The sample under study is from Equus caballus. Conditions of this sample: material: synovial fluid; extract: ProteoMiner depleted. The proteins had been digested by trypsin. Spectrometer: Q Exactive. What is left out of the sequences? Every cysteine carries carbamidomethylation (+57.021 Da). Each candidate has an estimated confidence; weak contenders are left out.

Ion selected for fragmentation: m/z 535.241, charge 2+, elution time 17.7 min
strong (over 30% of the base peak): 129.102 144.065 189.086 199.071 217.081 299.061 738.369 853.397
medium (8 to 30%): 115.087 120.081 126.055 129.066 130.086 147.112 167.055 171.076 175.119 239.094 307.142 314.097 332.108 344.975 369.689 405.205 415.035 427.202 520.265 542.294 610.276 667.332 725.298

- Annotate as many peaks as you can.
  189.086,a2
853.397,y7
199.071,b2-H2O
217.081,b2
738.369,y6
129.102,y1-H2O
314.097,b3-H2O
147.112,y1
667.332,y5
130.086,y1-NH3
120.081,F immonium
369.689,y6++
332.108,b3
520.265,y4
307.142,y2
427.202,y7++

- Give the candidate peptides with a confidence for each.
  {"DTDAFRGCK": "99%"}

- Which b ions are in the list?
  b2 and b3.

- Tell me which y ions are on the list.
  y1, y2, y4, y5, y6 and y7.

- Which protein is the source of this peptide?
  Chondroadherin (CHAD, A0A9L0TS53), residues 339 to 347.